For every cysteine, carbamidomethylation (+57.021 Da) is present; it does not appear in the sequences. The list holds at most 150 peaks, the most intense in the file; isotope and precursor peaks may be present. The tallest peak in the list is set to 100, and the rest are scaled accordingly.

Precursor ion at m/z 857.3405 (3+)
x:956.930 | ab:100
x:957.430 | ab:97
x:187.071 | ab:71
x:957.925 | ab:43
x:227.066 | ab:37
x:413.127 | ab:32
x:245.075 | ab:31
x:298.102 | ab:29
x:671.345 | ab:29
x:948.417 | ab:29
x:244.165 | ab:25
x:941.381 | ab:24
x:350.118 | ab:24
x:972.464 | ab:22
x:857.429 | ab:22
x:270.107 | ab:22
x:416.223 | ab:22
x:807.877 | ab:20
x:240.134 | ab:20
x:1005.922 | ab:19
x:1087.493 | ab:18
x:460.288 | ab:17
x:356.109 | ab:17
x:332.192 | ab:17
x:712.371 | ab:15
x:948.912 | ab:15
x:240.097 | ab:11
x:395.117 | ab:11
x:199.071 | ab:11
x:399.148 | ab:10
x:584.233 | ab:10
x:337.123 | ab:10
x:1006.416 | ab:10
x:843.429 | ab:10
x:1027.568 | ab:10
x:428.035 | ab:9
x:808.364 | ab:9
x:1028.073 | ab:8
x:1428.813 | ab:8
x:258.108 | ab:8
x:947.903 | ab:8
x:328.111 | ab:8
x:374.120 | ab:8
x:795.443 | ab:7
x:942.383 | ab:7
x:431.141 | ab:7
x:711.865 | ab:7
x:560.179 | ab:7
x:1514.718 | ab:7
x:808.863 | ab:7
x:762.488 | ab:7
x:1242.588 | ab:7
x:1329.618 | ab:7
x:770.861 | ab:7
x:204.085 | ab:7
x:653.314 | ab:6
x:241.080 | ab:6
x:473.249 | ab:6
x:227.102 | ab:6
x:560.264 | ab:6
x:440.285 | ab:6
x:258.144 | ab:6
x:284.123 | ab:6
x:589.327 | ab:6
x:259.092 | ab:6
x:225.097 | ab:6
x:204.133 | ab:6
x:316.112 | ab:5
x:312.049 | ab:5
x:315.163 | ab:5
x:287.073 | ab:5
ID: EDEGEPGDEGQLEDEGS[Phospho]QEKQGK [99%]
Modifications: phosphorylation on S17 | Precursor mass error: +0.8 ppm | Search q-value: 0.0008 | Order not fixed by the main ion series: E1-D2, P6-Q18, G22-K23
Interpreted peaks:
| m/z | ion |
|---|---|
| 204.133 | y2 |
| 332.192 | y3 |
| 460.288 | y4 |
| 589.327 | y5 |
| 1005.922 | y18++ |
| 245.075 | b2 |
| 374.120 | b3 |
| 431.141 | b4 |
| 560.179 | b5 |
| 315.163 | y3-NH3 |
| 843.429 | y8-H3PO4 |
| 972.464 | y9-H3PO4 |
| 1087.493 | y10-H3PO4 |
| 584.233 | y10-H2O++ |
| 1329.618 | y12-H3PO4 |
| 1514.718 | y14-H3PO4 |
| 956.930 | y18-H3PO4++ |
| 227.066 | b2-H2O |
| 356.109 | b3-H2O |
| 413.127 | b4-H2O |
| 187.071 | internal EG |
| 227.102 | internal EP |
| 240.097 | internal QE-H2O |
| 240.134 | internal EK-H2O |
| 258.108 | internal QE |
| 258.144 | internal EK |
| 270.107 | internal PGD |
| 284.123 | internal GEP |
| 298.102 | internal EGE-H2O |
| 316.112 | internal EGE |
| 399.148 | internal EPGD |
| 957.430 | y18-H3PO4++ isotope |
| 957.925 | y18-H3PO4++ 2nd isotope |
| 1006.416 | y18++ isotope |

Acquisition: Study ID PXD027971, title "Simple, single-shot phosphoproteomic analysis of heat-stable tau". Organisms in this study: Macaca mulatta and Rattus norvegicus. Sample conditions: material: dorsolateral prefrontal cortex; time: 7 years of age; age group: young; extract: heat-stable fraction, TiO2 phosphopeptide enrichment. Cleaved with trypsin. Note that the instrument was Q Exactive.